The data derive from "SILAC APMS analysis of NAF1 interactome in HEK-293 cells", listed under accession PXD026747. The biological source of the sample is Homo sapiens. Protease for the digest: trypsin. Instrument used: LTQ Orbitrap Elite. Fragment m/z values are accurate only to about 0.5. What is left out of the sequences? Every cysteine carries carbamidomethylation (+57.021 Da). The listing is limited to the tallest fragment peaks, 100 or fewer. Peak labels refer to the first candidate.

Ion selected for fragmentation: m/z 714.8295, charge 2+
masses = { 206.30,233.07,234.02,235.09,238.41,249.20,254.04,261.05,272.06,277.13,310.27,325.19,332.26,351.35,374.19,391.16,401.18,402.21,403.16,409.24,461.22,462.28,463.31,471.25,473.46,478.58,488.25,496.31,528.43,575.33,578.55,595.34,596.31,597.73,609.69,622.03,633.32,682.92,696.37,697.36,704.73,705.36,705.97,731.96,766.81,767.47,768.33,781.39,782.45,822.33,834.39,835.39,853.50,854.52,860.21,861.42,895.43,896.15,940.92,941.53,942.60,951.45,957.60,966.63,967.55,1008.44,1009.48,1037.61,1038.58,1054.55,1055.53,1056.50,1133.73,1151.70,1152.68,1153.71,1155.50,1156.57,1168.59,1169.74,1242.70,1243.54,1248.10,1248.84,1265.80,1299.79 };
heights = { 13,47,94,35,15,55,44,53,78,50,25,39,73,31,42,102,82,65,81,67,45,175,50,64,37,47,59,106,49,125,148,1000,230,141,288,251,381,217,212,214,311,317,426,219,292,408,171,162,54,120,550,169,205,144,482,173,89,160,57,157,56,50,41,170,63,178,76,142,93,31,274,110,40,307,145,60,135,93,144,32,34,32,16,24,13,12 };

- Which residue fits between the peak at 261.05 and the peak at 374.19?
  A gap of 113.14 fits leucine or isoleucine (L/I), residue mass 113.08.

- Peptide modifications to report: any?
  Yes. To be listed: a heavy SILAC label on R12.

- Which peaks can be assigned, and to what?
  310.27 y2 +ER[Label:13C(6)] | 595.34 y5 +PTS | 781.39 y7 +AD | 391.16 y7(2+) | 941.53 y8 +C | 1055.53 y9 +N | 528.43 y9(2+) | 1168.59 y10 +L | 633.32 y11(2+) +P | 261.05 b2 +YP | 374.19 b3 +L | 488.25 b4 +N | 834.39 b7 +CAD | 233.07 a2 | 705.97 precursor-18(2+) | 596.31 y5 isotope | 782.45 y7 isotope | 835.39 b7 isotope | 942.60 y8 isotope | 1056.50 y9 isotope | 1169.74 y10 isotope

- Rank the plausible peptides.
  YPLNCADPTSER[Label:13C(6)]
Confidence: confident, 99%

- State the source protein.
  Tyrosine-protein phosphatase non-receptor type 11 (PTPN11, Q06124), residues 100 to 111.